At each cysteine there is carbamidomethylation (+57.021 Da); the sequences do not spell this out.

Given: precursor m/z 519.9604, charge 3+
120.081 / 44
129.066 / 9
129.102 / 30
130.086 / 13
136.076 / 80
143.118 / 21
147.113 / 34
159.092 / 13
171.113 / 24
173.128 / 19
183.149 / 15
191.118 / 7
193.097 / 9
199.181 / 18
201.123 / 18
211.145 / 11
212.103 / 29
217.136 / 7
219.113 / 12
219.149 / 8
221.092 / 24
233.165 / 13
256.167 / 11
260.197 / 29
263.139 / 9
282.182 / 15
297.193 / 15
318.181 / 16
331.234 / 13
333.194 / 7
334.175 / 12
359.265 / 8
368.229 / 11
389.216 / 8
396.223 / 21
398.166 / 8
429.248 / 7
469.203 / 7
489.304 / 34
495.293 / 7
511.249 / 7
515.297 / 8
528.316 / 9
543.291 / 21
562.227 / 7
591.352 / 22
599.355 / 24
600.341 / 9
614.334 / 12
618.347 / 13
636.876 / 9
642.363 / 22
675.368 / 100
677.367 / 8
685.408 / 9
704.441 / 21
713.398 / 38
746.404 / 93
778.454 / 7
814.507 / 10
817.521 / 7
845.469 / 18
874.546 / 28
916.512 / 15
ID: GGPLAFVAVAGEGTALK - 99%
Modifications: none | Monoisotopic mass: 1556.8562 Da | Explained intensity: 65% | Organism: Psylliodes chrysocephalus | Residues whose order the peaks leave open: G1-P3, L4-A5, G13-T14
Annotated peaks: 120.081 immonium F, 129.066 internal AG, 129.102 y1-H2O, 130.086 y1-NH3, 143.118 internal VA-CO, 147.113 y1, 171.113 internal VA, 183.149 internal PL-CO, 191.118 internal AF-CO, 211.145 internal PL, 212.103 b3, 219.113 internal AF, 260.197 y2, 282.182 internal PLA, 318.181 internal AFV, 331.234 y3, 368.229 a5, 389.216 internal AFVA, 396.223 b5, 429.248 internal PLAF, 489.304 y5, 515.297 a6, 528.316 internal PLAFV, 543.291 b6, 599.355 internal PLAFVA, 600.341 y6-H2O, 618.347 y6, 642.363 b7, 675.368 y7, 685.408 a8, 713.398 b8, 746.404 y8, 845.469 y9, 916.512 y10

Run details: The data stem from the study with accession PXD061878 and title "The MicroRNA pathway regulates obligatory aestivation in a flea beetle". Sample organism: Psylliodes chrysocephalus. Sample conditions: material: whole body, adult females (pool of 4). Protein cleavage by trypsin. The measurements used Q Exactive as the mass spectrometer and HCD for fragmentation.